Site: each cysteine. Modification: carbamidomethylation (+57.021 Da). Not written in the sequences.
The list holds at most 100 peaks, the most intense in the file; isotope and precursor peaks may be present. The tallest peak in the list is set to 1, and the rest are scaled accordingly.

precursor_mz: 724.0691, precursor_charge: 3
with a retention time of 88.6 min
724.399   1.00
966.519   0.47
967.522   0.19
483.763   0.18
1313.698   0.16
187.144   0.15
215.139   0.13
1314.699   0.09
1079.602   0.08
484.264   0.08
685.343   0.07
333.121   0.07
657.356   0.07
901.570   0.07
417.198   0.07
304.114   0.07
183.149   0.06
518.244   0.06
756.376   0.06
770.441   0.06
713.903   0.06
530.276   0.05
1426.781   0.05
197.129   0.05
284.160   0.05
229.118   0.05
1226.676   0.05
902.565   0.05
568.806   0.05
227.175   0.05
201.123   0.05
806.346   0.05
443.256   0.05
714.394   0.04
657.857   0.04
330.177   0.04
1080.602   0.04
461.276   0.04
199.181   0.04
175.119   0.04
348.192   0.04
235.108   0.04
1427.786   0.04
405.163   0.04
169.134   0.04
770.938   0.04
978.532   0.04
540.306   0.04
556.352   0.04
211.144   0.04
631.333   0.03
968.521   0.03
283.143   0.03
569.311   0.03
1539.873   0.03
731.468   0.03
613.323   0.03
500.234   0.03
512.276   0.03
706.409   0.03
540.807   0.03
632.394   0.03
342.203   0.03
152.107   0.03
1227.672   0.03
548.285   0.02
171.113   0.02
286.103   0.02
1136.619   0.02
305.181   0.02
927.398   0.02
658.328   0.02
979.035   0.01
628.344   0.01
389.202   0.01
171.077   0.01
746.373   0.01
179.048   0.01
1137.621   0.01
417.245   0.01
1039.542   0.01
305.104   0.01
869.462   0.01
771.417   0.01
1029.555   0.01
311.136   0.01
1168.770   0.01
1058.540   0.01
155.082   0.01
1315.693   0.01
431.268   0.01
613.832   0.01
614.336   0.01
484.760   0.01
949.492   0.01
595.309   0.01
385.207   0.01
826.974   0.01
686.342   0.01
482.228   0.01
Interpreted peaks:
y1	175.12
int LP-CO	183.15
a2	187.14
b2-H2O	197.13
int IL-CO	199.18
int IS	201.12
int LP	211.14
b2	215.14
int IL	227.18
int DI	229.12
int SF	235.11
b3-H2O	284.16
int STD-H2O	286.10
int STD	304.11
int DIL	342.20
int ISF	348.19
b4-H2O	385.21
int TSTD	405.16
int STDI	417.20
y3	417.25
int LISF	461.28
y8++	483.76
y8++ isotope	484.26
b5-H2O	500.23
b5	518.24
y4-H2O	530.28
y9++	540.31
y9++ isotope	540.81
y4	548.29
b6-H2O	613.32
y10++	613.83
y10++ isotope	614.34
b6	631.33
y11++	657.36
y11++ isotope	657.86
y5	685.34
y5 isotope	686.34
y12++	713.90
y6	756.38
y13++	770.44
y13++ isotope	770.94
y14++	826.97
y7	869.46
y8-NH3	949.49
y8	966.52
y8 isotope	967.52
y8 2nd isotope	968.52
y17++	978.53
y17++ isotope	979.04
y9	1079.60
y9 isotope	1080.60
y10	1226.68
y10 isotope	1227.67
y11	1313.70
y11 isotope	1314.70
y11 2nd isotope	1315.69
y12	1426.78
y12 isotope	1427.79
y13	1539.87
Candidate peptides:
- LTSTDILISFLPLAHMLER: 99%
Modified residues: none
Molecular formula: C99H164N24O28S
Monoisotopic mass: 2169.1868 Da
Backbone bonds with an ion: 14 of 18
Source protein: Long-chain-fatty-acid--CoA ligase (PSYICH_LOCUS9766, A0A9P0D4G9)
Residues: 273-291
Protein's organism: Psylliodes chrysocephalus
Measured neutral mass: 2169.185 Da

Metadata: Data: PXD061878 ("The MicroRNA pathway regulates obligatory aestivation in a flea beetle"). Sample source (organism): Psylliodes chrysocephalus. Conditions of this sample: material: whole body, adult females (pool of 4). Proteins were proteolysed with trypsin. Acquired on Q Exactive with HCD.